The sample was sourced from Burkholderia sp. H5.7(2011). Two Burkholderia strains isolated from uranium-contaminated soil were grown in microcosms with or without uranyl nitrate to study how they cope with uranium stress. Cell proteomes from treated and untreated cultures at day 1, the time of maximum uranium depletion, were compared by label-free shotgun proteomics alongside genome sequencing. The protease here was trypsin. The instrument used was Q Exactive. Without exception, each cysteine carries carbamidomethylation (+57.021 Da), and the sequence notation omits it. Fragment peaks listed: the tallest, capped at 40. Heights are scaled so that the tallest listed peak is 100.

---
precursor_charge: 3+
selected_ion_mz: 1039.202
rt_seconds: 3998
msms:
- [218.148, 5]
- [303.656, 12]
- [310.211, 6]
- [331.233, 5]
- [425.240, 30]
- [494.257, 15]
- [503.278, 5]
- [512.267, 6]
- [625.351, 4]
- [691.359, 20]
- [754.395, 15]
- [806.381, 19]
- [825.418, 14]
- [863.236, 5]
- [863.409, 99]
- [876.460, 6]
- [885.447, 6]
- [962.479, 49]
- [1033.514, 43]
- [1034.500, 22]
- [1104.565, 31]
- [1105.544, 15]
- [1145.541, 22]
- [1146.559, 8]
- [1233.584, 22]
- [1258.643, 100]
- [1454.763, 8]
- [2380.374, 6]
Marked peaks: 218.148 (y2 +AK); 331.233 (y3 +L); 503.278 (y5 +GD); 691.359 (y7 +TS); 806.381 (y8 +D); 863.409 (y9 +G); 962.479 (y10 +V); 1033.514 (y11 +A); 1104.565 (y12 +A); 1233.584 (y13 +E); 1145.541 (b10); 1258.643 (b11 +L); 1454.763 (b13 +PV); 885.447 (b16²⁺ +LDS); 876.460 (b16-H2O²⁺); 310.211 (int(LPV)); 425.240 (int(PVLD)); 512.267 (int(PVLDS)); 625.351 (int(PVLDSL))
Match: FAIESFAEHLLPVLDSLEAAVGDTSGDLAK
Confidence in the match: 90%
Modified residues: none
Molecular formula: C140H219N33O47
Theoretical neutral mass: 3114.5761 Da
Share of listed intensity explained: 81%
Bond coverage: 14 of 29
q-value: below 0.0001
Protein: Protein GrpE (grpE, A0A1R1J432)
Precursor neutral mass: 3114.584 Da